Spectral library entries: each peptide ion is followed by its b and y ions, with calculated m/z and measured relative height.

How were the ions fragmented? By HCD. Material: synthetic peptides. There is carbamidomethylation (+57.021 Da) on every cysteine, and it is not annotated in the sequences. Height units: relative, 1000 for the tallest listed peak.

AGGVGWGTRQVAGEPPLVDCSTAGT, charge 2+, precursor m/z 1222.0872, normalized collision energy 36
(129.066 m/z, 23) [b2] (177.087 m/z, 24) [y2] (186.087 m/z, 42) [b3]
(285.156 m/z, 17) [b4] (342.177 m/z, 31) [b5] (349.172 m/z, 17) [y4]
(528.257 m/z, 47) [b6] (585.278 m/z, 50) [b7] (663.831 m/z, 28) [b14++]
(686.326 m/z, 24) [b8] (712.357 m/z, 30) [b15++] (760.884 m/z, 33) [b16++]
(817.426 m/z, 34) [b17++] (842.427 m/z, 159) [b9] (866.960 m/z, 17) [b18++]
(970.485 m/z, 108) [b10] (1020.467 m/z, 34) [y10] (1069.554 m/z, 114) [b11]
(1117.519 m/z, 335) [y11] (1140.591 m/z, 172) [b12] (1197.612 m/z, 168) [b13]
(1326.655 m/z, 1000) [b14] (1423.708 m/z, 64) [b15] (1633.844 m/z, 55) [b17]
(1732.913 m/z, 29) [b18] (1847.940 m/z, 36) [b19] (1915.918 m/z, 22) [y19]

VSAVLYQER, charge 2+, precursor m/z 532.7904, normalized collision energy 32
(175.119 m/z, 97) [y1] (187.108 m/z, 197) [b2] (258.145 m/z, 305) [b3]
(298.145 m/z, 4) [y4++] (304.162 m/z, 44) [y2] (354.687 m/z, 33) [y5++]
(357.213 m/z, 88) [b4] (404.222 m/z, 20) [y6++] (432.220 m/z, 147) [y3]
(439.740 m/z, 2) [y7++] (470.297 m/z, 17) [b5] (483.256 m/z, 3) [y8++]
(595.283 m/z, 726) [y4] (708.367 m/z, 1000) [y5] (807.436 m/z, 371) [y6]
(878.473 m/z, 464) [y7] (965.505 m/z, 382) [y8]

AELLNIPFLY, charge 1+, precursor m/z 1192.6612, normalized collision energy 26
(201.087 m/z, 28) [b2] (295.165 m/z, 82) [y2] (314.171 m/z, 150) [b3]
(427.255 m/z, 118) [b4] (442.234 m/z, 22) [y3] (539.286 m/z, 1000) [y4]
(541.298 m/z, 584) [b5] (652.370 m/z, 136) [y5] (654.382 m/z, 812) [b6]
(751.435 m/z, 22) [b7] (766.413 m/z, 18) [y6] (879.497 m/z, 8) [y7]
(898.503 m/z, 127) [b8] (1011.587 m/z, 134) [b9]

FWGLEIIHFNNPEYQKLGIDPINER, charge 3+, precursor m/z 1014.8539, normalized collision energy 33
(175.119 m/z, 98) [y1] (304.162 m/z, 16) [y2] (334.155 m/z, 78) [b2]
(391.176 m/z, 137) [b3] (418.204 m/z, 13) [y3] (504.261 m/z, 18) [b4]
(577.830 m/z, 20) [y10++] (628.341 m/z, 1000) [y5] (633.303 m/z, 34) [b5]
(723.391 m/z, 17) [y12++] (743.368 m/z, 82) [y6] (746.387 m/z, 38) [b6]
(836.439 m/z, 25) [y14++] (856.452 m/z, 30) [y7] (913.474 m/z, 232) [y8]
(996.530 m/z, 37) [b8] (1024.016 m/z, 26) [y17++] (1026.558 m/z, 212) [y9]
(1092.545 m/z, 40) [y18++] (1149.087 m/z, 32) [y19++] (1154.653 m/z, 73) [y10]
(1256.637 m/z, 14) [b21++] (1257.641 m/z, 21) [b10] (1282.711 m/z, 33) [y11]
(1355.203 m/z, 17) [y23++] (1371.684 m/z, 40) [b11] (1445.775 m/z, 22) [y12]
(1597.780 m/z, 20) [b13] (1671.870 m/z, 39) [y14]

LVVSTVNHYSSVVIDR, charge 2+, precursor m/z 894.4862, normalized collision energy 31
(175.119 m/z, 515) [y1] (213.160 m/z, 849) [b2] (290.146 m/z, 120) [y2]
(312.228 m/z, 315) [b3] (399.260 m/z, 81) [b4] (403.230 m/z, 173) [y3]
(500.308 m/z, 118) [b5] (502.298 m/z, 174) [y4] (538.280 m/z, 89) [y9++]
(595.302 m/z, 194) [y10++] (599.376 m/z, 30) [b6] (601.367 m/z, 73) [y5]
(644.836 m/z, 100) [y11++] (688.399 m/z, 117) [y6] (695.360 m/z, 256) [y12++]
(738.876 m/z, 701) [y13++] (775.431 m/z, 609) [y7] (788.410 m/z, 885) [y14++]
(837.944 m/z, 151) [y15++] (850.478 m/z, 213) [b8] (938.494 m/z, 737) [y8]
(1013.541 m/z, 132) [b9] (1075.553 m/z, 595) [y9] (1100.573 m/z, 59) [b10]
(1187.605 m/z, 28) [b11] (1189.596 m/z, 1000) [y10] (1286.674 m/z, 30) [b12]
(1288.664 m/z, 332) [y11] (1385.742 m/z, 64) [b13] (1389.712 m/z, 175) [y12]
(1476.744 m/z, 338) [y13] (1575.812 m/z, 104) [y14] (1613.853 m/z, 75) [b15]

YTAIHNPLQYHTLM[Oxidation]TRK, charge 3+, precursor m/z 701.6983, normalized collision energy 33
(147.113 m/z, 166) [y1] (265.118 m/z, 71) [b2] (336.155 m/z, 57) [b3]
(451.747 m/z, 53) [y7++] (586.298 m/z, 50) [b5] (601.304 m/z, 36) [b10++]
(664.381 m/z, 44) [y5] (669.833 m/z, 35) [b11++] (700.341 m/z, 93) [b6]
(702.377 m/z, 1000) [y11++] (759.398 m/z, 107) [y12++] (765.429 m/z, 148) [y6]
(827.928 m/z, 125) [y13++] (884.470 m/z, 33) [y14++] (902.488 m/z, 81) [y7]
(1038.537 m/z, 41) [b9] (1065.551 m/z, 45) [y8] (1193.609 m/z, 36) [y9]
(1201.600 m/z, 38) [b10] (1403.746 m/z, 79) [y11]

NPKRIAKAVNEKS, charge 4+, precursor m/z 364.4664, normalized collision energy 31
(106.050 m/z, 141) [y1] (234.145 m/z, 172) [y2] (363.187 m/z, 61) [y3]
(372.556 m/z, 32) [y10+++] (404.761 m/z, 42) [b7++] (415.254 m/z, 74) [y11+++]
(440.280 m/z, 57) [b8++] (447.605 m/z, 1000) [y12+++] (477.230 m/z, 234) [y4]
(489.814 m/z, 133) [b9++] (558.330 m/z, 48) [y10++] (576.299 m/z, 85) [y5]
(622.378 m/z, 115) [y11++] (647.336 m/z, 87) [y6] (680.420 m/z, 22) [b6]

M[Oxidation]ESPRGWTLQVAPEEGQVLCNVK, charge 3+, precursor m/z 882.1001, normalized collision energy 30
(147.113 m/z, 124) [y1] (277.085 m/z, 87) [b2] (360.224 m/z, 77) [y3]
(481.213 m/z, 94) [b8++] (520.255 m/z, 238) [y4] (537.755 m/z, 132) [b9++]
(601.785 m/z, 520) [b10++] (633.339 m/z, 334) [y5] (636.816 m/z, 383) [y11++]
(651.319 m/z, 114) [b11++] (732.407 m/z, 69) [y6] (864.406 m/z, 108) [b15++]
(917.487 m/z, 336) [y8] (961.420 m/z, 242) [b8] (1046.530 m/z, 271) [y9]
(1074.504 m/z, 331) [b9] (1202.562 m/z, 126) [b10] (1272.625 m/z, 1000) [y11]
(1343.662 m/z, 85) [y12] (1372.668 m/z, 303) [b12]

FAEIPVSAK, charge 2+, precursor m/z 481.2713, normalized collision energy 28
(147.113 m/z, 22) [y1] (218.150 m/z, 23) [y2] (219.113 m/z, 527) [b2]
(251.155 m/z, 36) [y5++] (305.182 m/z, 140) [y3] (307.697 m/z, 6) [y6++]
(348.155 m/z, 387) [b3] (404.250 m/z, 25) [y4] (407.737 m/z, 5) [y8++]
(461.239 m/z, 32) [b4] (501.303 m/z, 1000) [y5] (558.292 m/z, 3) [b5]
(614.387 m/z, 286) [y6] (743.430 m/z, 768) [y7] (814.467 m/z, 381) [y8]

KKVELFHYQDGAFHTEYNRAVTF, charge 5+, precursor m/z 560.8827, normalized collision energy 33
(129.102 m/z, 489) [b2++] (166.086 m/z, 1000) [y1] (257.197 m/z, 54) [b2]
(267.134 m/z, 275) [y2] (294.845 m/z, 12) [b7+++] (349.199 m/z, 18) [b8+++]
(356.266 m/z, 31) [b3] (413.204 m/z, 13) [y10+++] (430.228 m/z, 11) [b10+++]
(441.763 m/z, 129) [b7++] (485.308 m/z, 15) [b4] (523.295 m/z, 64) [b8++]
(567.623 m/z, 22) [b14+++] (593.341 m/z, 14) [y5] (598.392 m/z, 11) [b5]
(601.306 m/z, 64) [b15+++] (619.302 m/z, 55) [y10++] (644.320 m/z, 77) [b16+++]
(644.838 m/z, 69) [b10++] (673.349 m/z, 27) [b11++] (685.982 m/z, 13) [y17+++]
(692.836 m/z, 12) [y11++] (707.383 m/z, 29) [y6] (708.867 m/z, 79) [b12++]
(735.005 m/z, 16) [y18+++] (736.688 m/z, 13) [b18+++] (745.461 m/z, 24) [b6]
(756.865 m/z, 19) [y13++] (782.401 m/z, 85) [b13++] (788.722 m/z, 32) [b19+++]
(812.401 m/z, 37) [b20+++] (814.379 m/z, 31) [y14++] (845.424 m/z, 19) [b21+++]
(870.447 m/z, 38) [y7] (882.520 m/z, 24) [b7] (999.489 m/z, 30) [y8]
(1100.537 m/z, 26) [y9]

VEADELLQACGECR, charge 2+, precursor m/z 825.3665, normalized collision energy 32
(175.119 m/z, 104) [y1] (229.118 m/z, 490) [b2] (300.155 m/z, 98) [b3]
(335.150 m/z, 218) [y2] (415.182 m/z, 119) [b4] (464.192 m/z, 19) [y3]
(521.214 m/z, 202) [y4] (544.225 m/z, 67) [b5] (657.309 m/z, 97) [b6]
(681.244 m/z, 415) [y5] (752.281 m/z, 768) [y6] (770.393 m/z, 31) [b7]
(880.340 m/z, 972) [y7] (898.452 m/z, 15) [b8] (969.489 m/z, 14) [b9]
(993.424 m/z, 1000) [y8] (1106.508 m/z, 445) [y9] (1235.551 m/z, 199) [y10]
(1350.578 m/z, 169) [y11] (1421.615 m/z, 240) [y12] (1550.657 m/z, 35) [y13]

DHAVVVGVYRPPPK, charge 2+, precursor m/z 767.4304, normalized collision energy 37
(147.113 m/z, 120) [y1] (253.093 m/z, 786) [b2] (324.130 m/z, 1000) [b3]
(341.218 m/z, 96) [y3] (423.199 m/z, 359) [b4] (438.271 m/z, 205) [y4]
(522.267 m/z, 226) [b5] (913.525 m/z, 467) [y8] (1012.594 m/z, 486) [y9]
(1111.662 m/z, 458) [y10] (1210.731 m/z, 314) [y11] (1281.768 m/z, 244) [y12]